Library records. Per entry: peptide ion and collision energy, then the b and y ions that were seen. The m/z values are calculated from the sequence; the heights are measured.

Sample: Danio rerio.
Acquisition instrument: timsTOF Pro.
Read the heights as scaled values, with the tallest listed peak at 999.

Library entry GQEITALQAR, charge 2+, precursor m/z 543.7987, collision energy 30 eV
246.156=599 (y(2))
315.130=999 (b(3))
374.215=353 (y(3))
487.299=646 (y(4))
529.262=529 (b(5))
558.336=729 (y(5))
600.299=118 (b(6))
659.383=999 (y(6))
713.383=353 (b(7))
772.468=599 (y(7))
901.510=470 (y(8))

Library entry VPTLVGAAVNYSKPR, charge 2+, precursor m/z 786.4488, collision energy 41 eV
298.176=619 (b(3))
400.267=466 (y(3))
411.260=676 (b(4))
487.299=238 (y(4))
510.329=552 (b(5))
567.350=105 (b(6))
638.387=209 (b(7))
650.362=333 (y(5))
709.424=590 (b(8))
764.405=999 (y(6))
808.493=361 (b(9))
863.473=86 (y(7))
934.510=523 (y(8))
1005.548=856 (y(9))
1062.569=818 (y(10))
1161.637=314 (y(11))
1172.631=86 (b(12))
1274.722=105 (y(12))
1375.769=86 (y(13))
1397.779=86 (b(14))

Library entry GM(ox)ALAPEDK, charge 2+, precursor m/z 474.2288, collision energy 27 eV
262.140=330 (y(2))
276.101=198 (b(3))
389.185=94 (b(4))
391.182=801 (y(3))
460.222=85 (b(5))
488.235=999 (y(4))
559.272=547 (y(5))
672.356=292 (y(6))
743.393=424 (y(7))

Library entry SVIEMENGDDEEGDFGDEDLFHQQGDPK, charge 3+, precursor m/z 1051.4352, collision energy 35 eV
244.166=754 (y(2))
300.192=581 (b(3))
405.199=981 (y(7)++)
416.214=354 (y(4))
429.234=999 (b(4))
478.733=826 (y(8)++)
535.275=518 (y(9)++)
544.273=200 (y(5))
560.275=318 (b(5))
672.331=209 (y(6))
689.317=291 (b(6))
743.334=490 (y(13)++)
803.360=281 (b(7))
809.390=82 (y(7))
816.868=400 (y(14)++)
860.382=291 (b(8))
902.892=536 (y(16)++)
975.409=472 (b(9))
1031.935=509 (y(18)++)
1089.448=245 (y(19)++)
1090.436=82 (b(10))
1175.473=191 (y(21)++)
1232.494=82 (y(22)++)
1240.987=91 (b(22)++)
1297.015=454 (y(23)++)
1362.536=354 (y(24)++)
1427.057=100 (y(25)++)
1455.070=164 (b(26)++)

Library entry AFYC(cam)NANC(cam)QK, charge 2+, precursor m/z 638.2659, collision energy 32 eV
382.176=792 (b(3))
435.202=999 (y(3))
549.245=482 (y(4))
620.282=758 (y(5))
734.325=758 (y(6))
894.356=190 (y(7))
1057.419=792 (y(8))

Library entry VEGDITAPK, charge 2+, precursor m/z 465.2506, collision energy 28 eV
244.166=671 (y(2))
315.203=749 (y(3))
401.167=453 (b(4))
416.250=890 (y(4))
529.334=312 (y(5))
644.361=156 (y(6))
701.383=359 (y(7))
830.425=999 (y(8))

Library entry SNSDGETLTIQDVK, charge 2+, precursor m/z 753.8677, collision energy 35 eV
289.114=416 (b(3))
361.208=999 (y(3))
404.141=433 (b(4))
489.267=108 (y(4))
590.205=558 (b(6))
602.351=591 (y(5))
691.253=250 (b(7))
703.398=341 (y(6))
816.483=233 (y(7))
905.385=325 (b(9))
917.530=258 (y(8))
1018.469=283 (b(10))
1046.573=208 (y(9))
1103.594=291 (y(10))
1146.527=183 (b(11))
1218.621=75 (y(11))